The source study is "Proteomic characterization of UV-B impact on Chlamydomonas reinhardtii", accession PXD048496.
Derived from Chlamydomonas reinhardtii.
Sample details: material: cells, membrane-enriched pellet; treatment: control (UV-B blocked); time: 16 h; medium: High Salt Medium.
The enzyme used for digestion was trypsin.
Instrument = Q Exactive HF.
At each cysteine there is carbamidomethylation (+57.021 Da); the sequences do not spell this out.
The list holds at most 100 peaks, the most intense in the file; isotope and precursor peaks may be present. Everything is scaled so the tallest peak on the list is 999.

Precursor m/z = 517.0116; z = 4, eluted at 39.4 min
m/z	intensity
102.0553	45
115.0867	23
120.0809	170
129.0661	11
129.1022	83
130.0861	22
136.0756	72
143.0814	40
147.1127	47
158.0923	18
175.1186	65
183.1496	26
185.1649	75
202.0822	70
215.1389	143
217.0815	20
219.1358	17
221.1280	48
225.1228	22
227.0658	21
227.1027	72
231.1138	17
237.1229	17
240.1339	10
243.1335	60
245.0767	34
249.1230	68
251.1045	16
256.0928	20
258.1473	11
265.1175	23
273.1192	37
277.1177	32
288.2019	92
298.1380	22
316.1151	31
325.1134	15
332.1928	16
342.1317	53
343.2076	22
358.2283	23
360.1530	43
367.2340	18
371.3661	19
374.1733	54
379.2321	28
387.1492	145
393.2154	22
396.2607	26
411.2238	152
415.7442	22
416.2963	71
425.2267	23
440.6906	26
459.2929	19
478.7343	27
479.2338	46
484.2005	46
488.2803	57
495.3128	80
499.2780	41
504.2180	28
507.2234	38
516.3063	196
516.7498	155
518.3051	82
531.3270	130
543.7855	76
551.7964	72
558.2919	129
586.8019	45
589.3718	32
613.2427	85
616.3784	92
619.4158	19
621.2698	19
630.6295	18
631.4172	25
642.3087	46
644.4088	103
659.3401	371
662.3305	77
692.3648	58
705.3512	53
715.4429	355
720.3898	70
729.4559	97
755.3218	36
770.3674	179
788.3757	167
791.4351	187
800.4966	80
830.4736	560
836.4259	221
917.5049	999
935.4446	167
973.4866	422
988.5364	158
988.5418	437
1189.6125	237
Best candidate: GKPIMTDEDYDALKAELR (prob. 90%)
PTMs: none
Monoisotopic mass: 2064.0198 Da
Error: -1.2 ppm
Explained intensity: 7%
Cleavages seen: 7 of 17
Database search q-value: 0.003
Protein: Uncharacterized protein (CHLRE_07g340200v5, A8ITK6)
Position in protein: 137-154
Taxon: Chlamydomonas reinhardtii
Order not shown by the fragments: G1-I4, M5-D11, A15-E16
Ions assigned:
- 729.46: y6
- 288.20: y2
- 616.38: y5
- 800.50: y7
- 136.08: Imm-Y
- 175.12: y1
- 488.28: y4
- 102.06: Imm-E
- 379.23: b4-NH3
- 396.26: b4
- 158.09: y1-NH3